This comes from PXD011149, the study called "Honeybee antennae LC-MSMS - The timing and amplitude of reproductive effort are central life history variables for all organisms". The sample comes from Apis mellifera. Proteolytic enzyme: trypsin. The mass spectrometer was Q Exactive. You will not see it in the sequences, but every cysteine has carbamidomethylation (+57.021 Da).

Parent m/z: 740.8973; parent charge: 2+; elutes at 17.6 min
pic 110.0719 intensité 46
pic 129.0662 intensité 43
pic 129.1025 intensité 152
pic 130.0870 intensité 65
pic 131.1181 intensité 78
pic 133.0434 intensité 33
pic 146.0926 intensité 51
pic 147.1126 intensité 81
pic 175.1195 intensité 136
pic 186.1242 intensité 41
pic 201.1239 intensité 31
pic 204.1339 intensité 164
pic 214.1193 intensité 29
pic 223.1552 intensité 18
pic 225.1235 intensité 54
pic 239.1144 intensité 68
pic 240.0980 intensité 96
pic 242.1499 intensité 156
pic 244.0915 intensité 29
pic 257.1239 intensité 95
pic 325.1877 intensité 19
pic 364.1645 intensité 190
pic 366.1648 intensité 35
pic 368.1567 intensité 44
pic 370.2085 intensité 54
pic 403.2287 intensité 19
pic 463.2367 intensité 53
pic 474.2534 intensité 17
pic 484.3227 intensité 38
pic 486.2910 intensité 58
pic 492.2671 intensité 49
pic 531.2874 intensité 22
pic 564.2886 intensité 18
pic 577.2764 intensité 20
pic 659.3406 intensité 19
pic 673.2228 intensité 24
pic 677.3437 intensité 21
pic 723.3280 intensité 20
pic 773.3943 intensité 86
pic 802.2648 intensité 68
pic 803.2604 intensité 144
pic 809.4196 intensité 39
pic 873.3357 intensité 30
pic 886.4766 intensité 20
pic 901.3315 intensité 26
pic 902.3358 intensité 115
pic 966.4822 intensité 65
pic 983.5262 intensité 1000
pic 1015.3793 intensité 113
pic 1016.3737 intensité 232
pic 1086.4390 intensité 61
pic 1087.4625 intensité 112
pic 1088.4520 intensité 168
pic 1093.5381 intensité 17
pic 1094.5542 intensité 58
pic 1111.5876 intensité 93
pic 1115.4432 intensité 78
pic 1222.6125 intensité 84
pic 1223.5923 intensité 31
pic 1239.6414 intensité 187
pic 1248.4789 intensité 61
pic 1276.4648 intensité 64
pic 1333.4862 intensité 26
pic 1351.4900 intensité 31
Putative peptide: LQQQPLNQQIDR [99%]
PTMs: none | Precursor error: +0.4 ppm | Bonds covered: 9 of 11 | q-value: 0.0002 | Protein's organism: Apis mellifera | Neutral mass: 1479.780 Da
Fragment annotation:
pic 110.0719 intensité 46 (unknown)
pic 129.0662 intensité 43 (unknown)
pic 129.1025 intensité 152 (unknown)
pic 130.0870 intensité 65 (unknown)
pic 131.1181 intensité 78 (unknown)
pic 133.0434 intensité 33 (unknown)
pic 146.0926 intensité 51 (unknown)
pic 147.1126 intensité 81 (unknown)
pic 175.1195 intensité 136 (y1)
pic 186.1242 intensité 41 (unknown)
pic 201.1239 intensité 31 (unknown)
pic 204.1339 intensité 164 (unknown)
pic 214.1193 intensité 29 (unknown)
pic 223.1552 intensité 18 (unknown)
pic 225.1235 intensité 54 (b2-NH3)
pic 239.1144 intensité 68 (unknown)
pic 240.0980 intensité 96 (unknown)
pic 242.1499 intensité 156 (b2)
pic 244.0915 intensité 29 (unknown)
pic 257.1239 intensité 95 (QQ internal)
pic 325.1877 intensité 19 (PLN internal)
pic 364.1645 intensité 190 (unknown)
pic 366.1648 intensité 35 (unknown)
pic 368.1567 intensité 44 (unknown)
pic 370.2085 intensité 54 (b3)
pic 403.2287 intensité 19 (y3)
pic 463.2367 intensité 53 (unknown)
pic 474.2534 intensité 17 (unknown)
pic 484.3227 intensité 38 (unknown)
pic 486.2910 intensité 58 (unknown)
pic 492.2671 intensité 49 (y8^2)
pic 531.2874 intensité 22 (y4)
pic 564.2886 intensité 18 (unknown)
pic 577.2764 intensité 20 (unknown)
pic 659.3406 intensité 19 (y5)
pic 673.2228 intensité 24 (unknown)
pic 677.3437 intensité 21 (unknown)
pic 723.3280 intensité 20 (unknown)
pic 773.3943 intensité 86 (y6)
pic 802.2648 intensité 68 (unknown)
pic 803.2604 intensité 144 (unknown)
pic 809.4196 intensité 39 (unknown)
pic 873.3357 intensité 30 (unknown)
pic 886.4766 intensité 20 (y7)
pic 901.3315 intensité 26 (unknown)
pic 902.3358 intensité 115 (unknown)
pic 966.4822 intensité 65 (unknown)
pic 983.5262 intensité 1000 (y8)
pic 1015.3793 intensité 113 (unknown)
pic 1016.3737 intensité 232 (unknown)
pic 1086.4390 intensité 61 (unknown)
pic 1087.4625 intensité 112 (unknown)
pic 1088.4520 intensité 168 (unknown)
pic 1093.5381 intensité 17 (unknown)
pic 1094.5542 intensité 58 (y9-NH3)
pic 1111.5876 intensité 93 (y9)
pic 1115.4432 intensité 78 (unknown)
pic 1222.6125 intensité 84 (y10-NH3)
pic 1223.5923 intensité 31 (unknown)
pic 1239.6414 intensité 187 (y10)
pic 1248.4789 intensité 61 (unknown)
pic 1276.4648 intensité 64 (unknown)
pic 1333.4862 intensité 26 (unknown)
pic 1351.4900 intensité 31 (unknown)